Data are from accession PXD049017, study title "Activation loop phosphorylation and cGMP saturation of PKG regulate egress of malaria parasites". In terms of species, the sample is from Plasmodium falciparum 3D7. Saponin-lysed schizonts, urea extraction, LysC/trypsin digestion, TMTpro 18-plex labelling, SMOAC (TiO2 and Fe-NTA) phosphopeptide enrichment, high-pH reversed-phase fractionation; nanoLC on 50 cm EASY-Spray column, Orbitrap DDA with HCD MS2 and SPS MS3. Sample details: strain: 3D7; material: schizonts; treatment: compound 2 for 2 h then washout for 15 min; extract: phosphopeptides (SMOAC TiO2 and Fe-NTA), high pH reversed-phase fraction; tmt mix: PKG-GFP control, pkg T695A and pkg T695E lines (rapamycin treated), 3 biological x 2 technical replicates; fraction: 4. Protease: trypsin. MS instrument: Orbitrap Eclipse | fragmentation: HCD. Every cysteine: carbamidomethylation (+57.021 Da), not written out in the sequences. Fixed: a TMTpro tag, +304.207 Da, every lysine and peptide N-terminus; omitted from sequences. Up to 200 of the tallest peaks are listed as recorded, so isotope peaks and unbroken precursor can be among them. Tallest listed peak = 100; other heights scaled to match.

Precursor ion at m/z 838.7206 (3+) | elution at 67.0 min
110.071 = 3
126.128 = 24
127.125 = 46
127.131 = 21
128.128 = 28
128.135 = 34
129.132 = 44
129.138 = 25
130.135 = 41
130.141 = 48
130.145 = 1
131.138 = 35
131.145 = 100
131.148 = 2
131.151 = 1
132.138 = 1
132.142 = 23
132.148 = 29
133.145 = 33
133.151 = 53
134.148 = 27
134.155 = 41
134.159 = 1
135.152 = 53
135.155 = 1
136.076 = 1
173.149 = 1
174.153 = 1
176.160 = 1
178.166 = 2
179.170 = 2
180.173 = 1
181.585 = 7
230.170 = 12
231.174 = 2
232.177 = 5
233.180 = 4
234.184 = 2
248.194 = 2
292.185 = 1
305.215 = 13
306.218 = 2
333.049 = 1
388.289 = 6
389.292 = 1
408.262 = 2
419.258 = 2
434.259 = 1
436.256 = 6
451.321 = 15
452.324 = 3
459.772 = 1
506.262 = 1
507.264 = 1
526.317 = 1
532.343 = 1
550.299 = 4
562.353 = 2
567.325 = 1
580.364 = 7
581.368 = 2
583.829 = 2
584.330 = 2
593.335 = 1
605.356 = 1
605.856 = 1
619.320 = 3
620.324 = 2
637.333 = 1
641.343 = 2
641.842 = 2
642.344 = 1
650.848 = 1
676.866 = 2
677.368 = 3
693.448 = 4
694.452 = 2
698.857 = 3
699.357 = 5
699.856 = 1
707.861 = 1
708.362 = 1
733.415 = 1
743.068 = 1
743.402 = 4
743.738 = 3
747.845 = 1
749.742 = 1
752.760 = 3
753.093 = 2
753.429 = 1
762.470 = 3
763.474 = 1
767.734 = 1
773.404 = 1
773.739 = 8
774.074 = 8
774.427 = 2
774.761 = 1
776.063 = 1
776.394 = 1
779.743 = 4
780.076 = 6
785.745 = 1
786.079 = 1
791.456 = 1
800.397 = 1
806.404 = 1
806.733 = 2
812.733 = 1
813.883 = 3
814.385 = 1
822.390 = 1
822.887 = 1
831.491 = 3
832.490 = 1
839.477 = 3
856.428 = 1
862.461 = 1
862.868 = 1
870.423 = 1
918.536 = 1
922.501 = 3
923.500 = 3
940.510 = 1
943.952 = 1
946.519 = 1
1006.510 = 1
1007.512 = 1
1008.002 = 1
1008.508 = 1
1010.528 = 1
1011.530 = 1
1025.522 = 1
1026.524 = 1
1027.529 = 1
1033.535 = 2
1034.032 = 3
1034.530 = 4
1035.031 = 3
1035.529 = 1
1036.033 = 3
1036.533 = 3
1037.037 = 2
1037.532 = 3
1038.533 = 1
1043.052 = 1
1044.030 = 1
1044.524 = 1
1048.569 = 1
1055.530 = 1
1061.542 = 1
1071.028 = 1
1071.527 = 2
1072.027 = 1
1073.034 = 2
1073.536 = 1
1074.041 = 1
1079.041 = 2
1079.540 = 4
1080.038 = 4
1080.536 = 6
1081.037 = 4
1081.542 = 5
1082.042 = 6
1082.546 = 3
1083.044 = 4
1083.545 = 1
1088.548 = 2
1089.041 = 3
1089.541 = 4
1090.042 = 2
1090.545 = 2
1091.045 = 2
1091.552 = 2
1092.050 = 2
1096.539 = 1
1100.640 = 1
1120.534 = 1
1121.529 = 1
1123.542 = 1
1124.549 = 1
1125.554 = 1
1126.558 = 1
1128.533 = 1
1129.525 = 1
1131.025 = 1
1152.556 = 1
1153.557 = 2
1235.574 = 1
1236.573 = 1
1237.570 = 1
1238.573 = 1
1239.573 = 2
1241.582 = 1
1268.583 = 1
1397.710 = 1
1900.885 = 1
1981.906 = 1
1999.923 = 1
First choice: MNS[Phospho]KDDDCS[Phospho]IEK 0.99
Error: -0.1 ppm
Intensity explained: 74%
Bond coverage: 6 of 11
Protein match: GTPase-activating protein, putative (PF3D7_1405100, Q8IM43)
Annotated peaks: 126.128 (tag reporter), 127.125 (tag reporter), 127.131 (tag reporter), 128.128 (tag reporter), 128.135 (tag reporter), 129.132 (tag reporter), 129.138 (tag reporter), 130.135 (tag reporter), 130.141 (tag reporter), 130.145 (tag reporter), 131.138 (tag reporter), 131.145 (tag reporter), 131.148 (tag reporter), 131.151 (tag reporter), 132.138 (tag reporter), 132.142 (tag reporter), 132.148 (tag reporter), 133.145 (tag reporter), 133.151 (tag reporter), 134.148 (tag reporter), 134.155 (tag reporter), 134.159 (tag reporter), 135.152 (tag reporter), 135.155 (tag reporter), 305.215 (cleaved tag), 306.218 (cleaved tag 13C), 408.262 (a1+), 436.256 (b1+), 451.321 (y1+), 452.324 (y1+ 13C), 526.317 (b4-H3PO4++), 550.299 (b2+), 562.353 (y2-H2O+), 580.364 (y2+), 581.368 (y2+ 13C), 583.829 (b5-H3PO4++), 584.330 (b5-H3PO4++ 13C), 619.320 (b3-H3PO4+), 620.324 (b3-H3PO4+ 13C), 641.343 (b6-H3PO4++), 641.842 (b6-H3PO4++ 13C), 642.344 (b6-H3PO4++ 13C2), 693.448 (y3+), 694.452 (y3+ 13C), 698.857 (b7-H3PO4++), 699.357 (b7-H3PO4++ 13C), 699.856 (b7-H3PO4++ 13C2), 747.845 (b7++), 762.470 (y4-H3PO4+), 763.474 (y4-H3PO4+ 13C), 922.501 (y5-H3PO4+), 923.500 (y5-H3PO4+ 13C), 1037.532 (y6-H3PO4+), 1038.533 (y6-H3PO4+ 13C), 1152.556 (y7-H3PO4+)